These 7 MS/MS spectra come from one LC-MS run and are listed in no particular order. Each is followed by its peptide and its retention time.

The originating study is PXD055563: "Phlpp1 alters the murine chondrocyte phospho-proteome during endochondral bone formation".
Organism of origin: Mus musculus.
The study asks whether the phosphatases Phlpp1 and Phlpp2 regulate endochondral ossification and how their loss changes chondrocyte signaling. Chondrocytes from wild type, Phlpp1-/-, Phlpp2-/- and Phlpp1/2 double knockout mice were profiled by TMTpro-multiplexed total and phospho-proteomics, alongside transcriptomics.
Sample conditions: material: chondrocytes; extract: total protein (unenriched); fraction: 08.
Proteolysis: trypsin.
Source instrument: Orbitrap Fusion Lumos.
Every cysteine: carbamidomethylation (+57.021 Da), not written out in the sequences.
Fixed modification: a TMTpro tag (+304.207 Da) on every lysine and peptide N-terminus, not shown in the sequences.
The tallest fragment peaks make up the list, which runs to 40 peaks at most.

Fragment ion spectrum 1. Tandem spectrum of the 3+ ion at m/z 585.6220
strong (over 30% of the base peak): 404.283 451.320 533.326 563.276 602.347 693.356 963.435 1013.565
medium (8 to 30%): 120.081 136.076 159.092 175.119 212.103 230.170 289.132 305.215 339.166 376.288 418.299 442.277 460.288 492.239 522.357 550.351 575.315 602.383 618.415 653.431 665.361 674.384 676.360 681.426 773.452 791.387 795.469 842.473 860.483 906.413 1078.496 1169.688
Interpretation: VECVGDDIAWMR
Estimated probability: 99%
Peak identities: b1 at 404.283, b2 at 533.326, y8 at 963.435, b3 at 693.356, y4 at 563.276, y1 at 175.119, y5 at 676.360, y6 at 791.387, a1 at 376.288, cleaved tag at 305.215, y3 at 492.239, a3 at 665.361, y2-NH3 at 289.132, y7 at 906.413, imm. W at 159.092
Eluted at 94.3 min

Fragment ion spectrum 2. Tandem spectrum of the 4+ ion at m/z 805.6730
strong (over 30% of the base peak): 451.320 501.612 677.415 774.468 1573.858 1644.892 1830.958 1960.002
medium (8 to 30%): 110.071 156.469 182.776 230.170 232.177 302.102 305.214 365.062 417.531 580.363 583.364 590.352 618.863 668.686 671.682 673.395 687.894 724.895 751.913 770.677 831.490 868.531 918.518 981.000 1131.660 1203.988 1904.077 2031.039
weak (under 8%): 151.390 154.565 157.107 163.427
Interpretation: KNQEAGHEAAGEEAAEASGPPEK
Estimated probability: 99%
Peak identities: y4 at 774.468, y3 at 677.415, b9 at 1573.858, b13 at 1960.002, b12 at 1830.958, b8 3+ at 501.612, b10 at 1644.892, y1 at 451.320, b14 at 2031.039, b8 2+ at 751.913, b6 2+ at 618.863, b5 2+ at 590.352, cleaved tag at 305.214, y2 at 580.363, y6 at 918.518, y5 at 831.490, imm. H at 110.071
Eluted at 43.0 min

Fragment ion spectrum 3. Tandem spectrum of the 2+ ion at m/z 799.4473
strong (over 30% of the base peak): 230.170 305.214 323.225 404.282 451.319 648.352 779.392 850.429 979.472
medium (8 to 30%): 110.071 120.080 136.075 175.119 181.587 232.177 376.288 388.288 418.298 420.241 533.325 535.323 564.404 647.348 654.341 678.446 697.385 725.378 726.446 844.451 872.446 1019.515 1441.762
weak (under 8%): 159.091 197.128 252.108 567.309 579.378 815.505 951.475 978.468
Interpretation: DFSAFFQK
Estimated probability: 99%
Peak identities: y1 at 451.319, cleaved tag at 305.214, b1 at 420.241, b4 at 725.378, imm. F at 120.080, b3 at 654.341, b5 at 872.446, a4 at 697.385, y3 at 726.446, a5 at 844.451, b6 at 1019.515, y2 at 579.378, b2 at 567.309
Eluted at 103.9 min

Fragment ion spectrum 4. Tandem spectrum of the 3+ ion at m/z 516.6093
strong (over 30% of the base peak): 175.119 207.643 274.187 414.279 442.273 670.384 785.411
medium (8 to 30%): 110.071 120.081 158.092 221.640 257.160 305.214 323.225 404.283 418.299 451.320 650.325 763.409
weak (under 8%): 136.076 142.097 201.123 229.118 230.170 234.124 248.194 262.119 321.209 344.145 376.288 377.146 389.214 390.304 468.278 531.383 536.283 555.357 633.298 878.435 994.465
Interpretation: HLDDINFDVR
Estimated probability: 99%
Peak identities: y2 at 274.187, b1 at 442.273, b4 at 785.411, b3 at 670.384, a1 at 414.279, y1 at 175.119, cleaved tag at 305.214, imm. H at 110.071, b1 2+ at 221.640, y5 at 650.325, imm. F at 120.081, y6 at 763.409, y1-NH3 at 158.092, y2-NH3 at 257.160, b2 at 555.357, internal LD-CO at 201.123, y7 at 878.435, internal NF at 262.119, internal NFD at 377.146, y5-NH3 at 633.298, internal LDD at 344.145, y3 at 389.214, y4 at 536.283, internal LD at 229.118, internal NF-CO at 234.124
Eluted at 74.3 min

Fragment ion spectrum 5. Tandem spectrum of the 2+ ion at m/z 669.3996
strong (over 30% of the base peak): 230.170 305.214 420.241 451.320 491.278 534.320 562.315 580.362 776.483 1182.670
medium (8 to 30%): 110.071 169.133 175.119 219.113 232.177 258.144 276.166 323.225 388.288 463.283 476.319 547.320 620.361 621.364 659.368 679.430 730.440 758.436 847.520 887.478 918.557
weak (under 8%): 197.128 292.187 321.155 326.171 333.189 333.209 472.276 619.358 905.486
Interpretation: DAAPVEK
Estimated probability: 99%
Peak identities: b1 at 420.241, b3 at 562.315, b2 at 491.278, y4 at 776.483, y1 at 451.320, cleaved tag at 305.214, y2 at 580.362, a3 at 534.320, a2 at 463.283, b6 at 887.478, b5 at 758.436, y6 at 918.557, b4 at 659.368, internal PV-CO at 169.133, y5 at 847.520, y3 at 679.430, a5 at 730.440, internal PVE at 326.171, internal PV at 197.128
Eluted at 47.0 min

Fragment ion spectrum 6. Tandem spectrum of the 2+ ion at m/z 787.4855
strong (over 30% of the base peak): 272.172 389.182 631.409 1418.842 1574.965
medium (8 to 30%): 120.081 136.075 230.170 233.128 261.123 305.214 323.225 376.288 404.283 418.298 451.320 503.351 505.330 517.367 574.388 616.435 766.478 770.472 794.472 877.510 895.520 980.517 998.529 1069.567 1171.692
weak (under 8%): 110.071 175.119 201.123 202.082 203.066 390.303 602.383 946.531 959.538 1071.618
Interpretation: VVLPTFVLEPR
Estimated probability: 99%
Peak identities: y2 at 272.172, b1 at 404.283, cleaved tag at 305.214, b3 at 616.435, b2 at 503.351, imm. F at 120.081, a1 at 376.288, y1 at 175.119, y9 at 1071.618
Eluted at 114.8 min

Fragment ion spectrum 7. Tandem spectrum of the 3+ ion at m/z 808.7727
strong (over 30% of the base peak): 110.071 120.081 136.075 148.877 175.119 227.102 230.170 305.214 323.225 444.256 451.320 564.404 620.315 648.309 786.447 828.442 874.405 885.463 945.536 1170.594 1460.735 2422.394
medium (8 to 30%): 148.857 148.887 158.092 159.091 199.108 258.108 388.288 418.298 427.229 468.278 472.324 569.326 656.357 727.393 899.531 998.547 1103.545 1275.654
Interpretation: YTSATGIGDLNQLSAAIPATR
Estimated probability: 99%
Peak identities: b6 at 885.463, y4 at 444.256, y1 at 175.119, cleaved tag at 305.214, y8 at 786.447, b9 at 1170.594, imm. Y at 136.075, b5 at 828.442, b4 at 727.393, b7 at 998.547, b1 at 468.278, y9 at 899.531, y4-NH3 at 427.229, b2 at 569.326, b3 at 656.357, y1-NH3 at 158.092
Eluted at 101.8 min